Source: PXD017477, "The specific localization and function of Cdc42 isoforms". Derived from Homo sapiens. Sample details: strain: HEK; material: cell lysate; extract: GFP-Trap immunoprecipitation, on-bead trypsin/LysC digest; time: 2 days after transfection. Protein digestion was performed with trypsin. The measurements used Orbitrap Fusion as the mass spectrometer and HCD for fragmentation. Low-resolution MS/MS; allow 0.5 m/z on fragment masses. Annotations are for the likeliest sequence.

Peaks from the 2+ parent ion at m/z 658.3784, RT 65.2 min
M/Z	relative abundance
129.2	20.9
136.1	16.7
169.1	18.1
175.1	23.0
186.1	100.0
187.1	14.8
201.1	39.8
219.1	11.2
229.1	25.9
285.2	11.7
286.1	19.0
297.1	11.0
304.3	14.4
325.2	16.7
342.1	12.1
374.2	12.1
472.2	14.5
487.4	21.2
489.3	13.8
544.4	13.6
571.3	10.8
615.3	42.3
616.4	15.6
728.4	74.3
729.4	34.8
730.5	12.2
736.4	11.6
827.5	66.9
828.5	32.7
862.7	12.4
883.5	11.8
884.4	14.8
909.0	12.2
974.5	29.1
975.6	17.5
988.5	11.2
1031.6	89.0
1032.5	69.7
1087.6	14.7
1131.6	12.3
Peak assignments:
175.1  y1 +R
374.2  y3 +QA
487.4  y4 +L
615.3  y5 +Q
728.4  y6 +I
827.5  y7 +V
974.5  y8 +F
1031.6  y9 +G
186.1  b2 +AN
285.2  b3 +V
342.1  b4 +G
489.3  b5 +F
229.1  y2-NH3
169.1  b2-NH3
325.2  b4-NH3
472.2  b5-NH3
571.3  b6-NH3
616.4  y5+i
729.4  y6+i
828.5  y7+i
975.6  y8+i
1032.5  y9+i
Candidate peptides:
1. ANVGFVIQLQAR | confident, 99%
Modified residues: none | Molecular formula: C59H98N18O16 | Precursor mass error: +1.1 ppm | Intensity explained: 73% | Cleavages seen: 9 of 11 | Observed mass: 1314.742 Da